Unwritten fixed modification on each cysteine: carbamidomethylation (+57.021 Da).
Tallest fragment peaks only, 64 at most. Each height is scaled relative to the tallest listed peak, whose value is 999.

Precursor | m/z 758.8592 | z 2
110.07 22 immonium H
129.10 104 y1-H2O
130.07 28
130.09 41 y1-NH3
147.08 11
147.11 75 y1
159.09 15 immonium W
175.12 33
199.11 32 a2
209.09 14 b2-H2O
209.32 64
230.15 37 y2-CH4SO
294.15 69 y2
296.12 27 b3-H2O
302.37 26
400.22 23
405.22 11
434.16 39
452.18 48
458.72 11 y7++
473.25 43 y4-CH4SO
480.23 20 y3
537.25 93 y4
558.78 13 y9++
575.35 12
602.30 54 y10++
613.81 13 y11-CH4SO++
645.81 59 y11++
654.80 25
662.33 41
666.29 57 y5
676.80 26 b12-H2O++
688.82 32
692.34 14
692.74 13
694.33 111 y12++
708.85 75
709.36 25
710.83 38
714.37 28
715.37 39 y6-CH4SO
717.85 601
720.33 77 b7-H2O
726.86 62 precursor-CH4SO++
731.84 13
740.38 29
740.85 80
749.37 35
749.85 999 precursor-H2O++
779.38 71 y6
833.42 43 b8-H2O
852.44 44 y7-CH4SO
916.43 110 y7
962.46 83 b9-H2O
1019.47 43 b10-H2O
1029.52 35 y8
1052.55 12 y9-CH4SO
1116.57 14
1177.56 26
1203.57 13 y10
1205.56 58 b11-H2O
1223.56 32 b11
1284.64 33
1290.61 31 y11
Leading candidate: EPSSSLHLEGWM[+15.9949]K
Match confidence: 99%
PTMs: oxidation on M12 | Calculated mass: 1515.7028 Da | Precursor mass error: +0.7 ppm | Bonds covered: 12 of 12 | Protein: Citron Rho-interacting kinase (CIT, O14578) | Position in protein: 1439-1451 | Organism: Homo sapiens

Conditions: The sample under study is from Homo sapiens. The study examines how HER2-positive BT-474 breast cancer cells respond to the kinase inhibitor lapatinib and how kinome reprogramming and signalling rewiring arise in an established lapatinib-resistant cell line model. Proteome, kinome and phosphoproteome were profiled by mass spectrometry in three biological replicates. Digestion enzyme: trypsin. Fragmentation by HCD.